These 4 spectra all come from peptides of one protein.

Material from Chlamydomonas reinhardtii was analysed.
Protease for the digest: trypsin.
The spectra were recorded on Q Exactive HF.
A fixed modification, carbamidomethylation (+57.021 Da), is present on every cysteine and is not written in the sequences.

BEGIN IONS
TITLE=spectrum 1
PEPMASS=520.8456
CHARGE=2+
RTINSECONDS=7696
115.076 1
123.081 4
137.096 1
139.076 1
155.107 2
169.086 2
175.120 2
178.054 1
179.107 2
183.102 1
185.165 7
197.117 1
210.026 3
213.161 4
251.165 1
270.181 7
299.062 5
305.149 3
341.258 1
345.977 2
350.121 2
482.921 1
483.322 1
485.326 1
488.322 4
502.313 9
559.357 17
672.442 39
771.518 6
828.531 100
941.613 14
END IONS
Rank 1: VLGVLASILR (secure)
Marked peaks:
y8	828.531
y6	672.442
y5	559.357
y9	941.613
b3	270.181
a2	185.165
y7	771.518
y4	488.322
b2	213.161
y1	175.120

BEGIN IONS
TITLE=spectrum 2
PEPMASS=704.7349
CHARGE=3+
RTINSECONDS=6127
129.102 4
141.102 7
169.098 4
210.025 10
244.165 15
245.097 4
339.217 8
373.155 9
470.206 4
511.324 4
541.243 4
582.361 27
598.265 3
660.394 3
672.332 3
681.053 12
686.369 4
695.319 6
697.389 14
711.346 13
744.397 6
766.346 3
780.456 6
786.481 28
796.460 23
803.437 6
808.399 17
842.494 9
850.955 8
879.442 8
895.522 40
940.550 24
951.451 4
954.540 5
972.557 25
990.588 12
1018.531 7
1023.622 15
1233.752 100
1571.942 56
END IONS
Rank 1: APPM[Oxidation]QPQLPLKVVDAGPLPK (secure)
Marked peaks:
y12	1233.752
y15	1571.942
y9	895.522
y15++	786.481
y6	582.361
y18++	972.557
y18-CH4SO++	940.550
y8	796.460
y2	244.165
y10	1023.622
y7	697.389
int(PM[Oxidation]QPQL)	711.346
y19+++	681.053
int(PM[Oxidation]Q)	373.155
b8	879.442
a2	141.102
int(PPM[Oxidation]QPQ)	695.319
b2	169.098
y1-H2O	129.102
int(PPM[Oxidation]Q)	470.206
int(PM[Oxidation])	245.097
y5	511.324
b5	541.243
b7	766.346
int(PM[Oxidation]QPQ)	598.265

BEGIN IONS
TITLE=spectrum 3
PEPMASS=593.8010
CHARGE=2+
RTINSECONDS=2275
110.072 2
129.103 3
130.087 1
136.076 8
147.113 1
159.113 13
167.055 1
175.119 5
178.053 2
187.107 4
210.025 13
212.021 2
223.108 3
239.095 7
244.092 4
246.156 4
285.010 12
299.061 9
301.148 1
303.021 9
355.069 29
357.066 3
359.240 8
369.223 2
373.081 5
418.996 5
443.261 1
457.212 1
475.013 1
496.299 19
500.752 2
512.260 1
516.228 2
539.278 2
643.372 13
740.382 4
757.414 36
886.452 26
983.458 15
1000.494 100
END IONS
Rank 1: SVNENFHIAR (secure)
Marked peaks:
y8	1000.494
y6	757.414
y7	886.452
y4	496.299
y8-NH3	983.458
a2	159.113
y5	643.372
y3	359.240
y1	175.119
y2	246.156
y6-NH3	740.382
b2	187.107
int(NE)	244.092
immonium H	110.072
y8++	500.752
int(NFHI)	512.260
b3	301.148

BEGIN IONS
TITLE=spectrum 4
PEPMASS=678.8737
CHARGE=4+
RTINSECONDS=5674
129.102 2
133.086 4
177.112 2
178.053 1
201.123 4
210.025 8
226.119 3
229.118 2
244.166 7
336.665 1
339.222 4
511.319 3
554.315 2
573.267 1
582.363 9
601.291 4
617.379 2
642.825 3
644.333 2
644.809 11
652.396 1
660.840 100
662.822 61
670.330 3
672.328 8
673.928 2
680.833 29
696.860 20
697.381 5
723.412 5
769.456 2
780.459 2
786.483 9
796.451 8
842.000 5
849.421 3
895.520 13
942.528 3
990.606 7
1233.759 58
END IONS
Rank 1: VEDTRAPPM[Oxidation]QPQLPLKVVDAGPLPK (secure)
Marked peaks:
y12	1233.759
y9	895.520
y15++	786.483
y6	582.363
b6	672.328
y8	796.451
y2	244.166
y7	697.381
y16-NH3++	842.000
a2	201.123
b5	601.291
y5	511.319
int(AGP)	226.119
b8-NH3	849.421
y12++	617.379
a6	644.333
y13++	673.928
b2	229.118
y1-H2O	129.102
int(PLKVVD)	652.396
b6++	336.665

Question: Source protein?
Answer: Phosphodiesterase (CHLRE_13g603000v5, A0A2K3D180).

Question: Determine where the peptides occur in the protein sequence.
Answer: VLGVLASILR (2-11), SVNENFHIAR (240-249), VEDTRAPPMQPQLPLKVVDAGPLPK (457-481), APPMQPQLPLKVVDAGPLPK (462-481).

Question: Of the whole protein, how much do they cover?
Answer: They cover 9% of the protein, 45 of its 484 residues.